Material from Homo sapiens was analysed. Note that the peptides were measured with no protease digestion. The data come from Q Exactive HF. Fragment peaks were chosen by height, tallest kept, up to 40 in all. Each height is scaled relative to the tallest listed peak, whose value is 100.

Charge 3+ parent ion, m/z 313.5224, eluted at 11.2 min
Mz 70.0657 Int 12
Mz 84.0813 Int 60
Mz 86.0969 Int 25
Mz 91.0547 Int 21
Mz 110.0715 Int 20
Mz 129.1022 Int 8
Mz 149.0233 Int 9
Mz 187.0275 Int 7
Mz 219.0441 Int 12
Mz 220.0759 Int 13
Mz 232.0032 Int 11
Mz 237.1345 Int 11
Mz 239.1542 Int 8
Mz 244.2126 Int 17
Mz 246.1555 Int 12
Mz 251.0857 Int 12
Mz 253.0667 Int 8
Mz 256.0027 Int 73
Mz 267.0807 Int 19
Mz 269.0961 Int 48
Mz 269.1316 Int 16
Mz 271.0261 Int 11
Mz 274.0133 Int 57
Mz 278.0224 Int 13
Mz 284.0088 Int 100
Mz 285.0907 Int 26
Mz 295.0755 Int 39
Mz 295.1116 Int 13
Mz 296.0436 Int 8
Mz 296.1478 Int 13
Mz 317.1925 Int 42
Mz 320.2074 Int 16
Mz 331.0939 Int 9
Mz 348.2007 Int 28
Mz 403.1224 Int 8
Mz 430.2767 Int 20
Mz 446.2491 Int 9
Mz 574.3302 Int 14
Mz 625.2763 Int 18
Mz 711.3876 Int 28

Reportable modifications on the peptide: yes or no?
No modification to report.

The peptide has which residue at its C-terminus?
Alanine, symbol A.

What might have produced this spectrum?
{"KVHGSLARA": 0.99}

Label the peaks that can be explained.
246.1555  y2
317.1925  y3
430.2767  y4
574.3302  y6
711.3876  y7
348.2007  b3-NH3
84.0813  imm K-NH3
86.0969  imm L/I
110.0715  imm H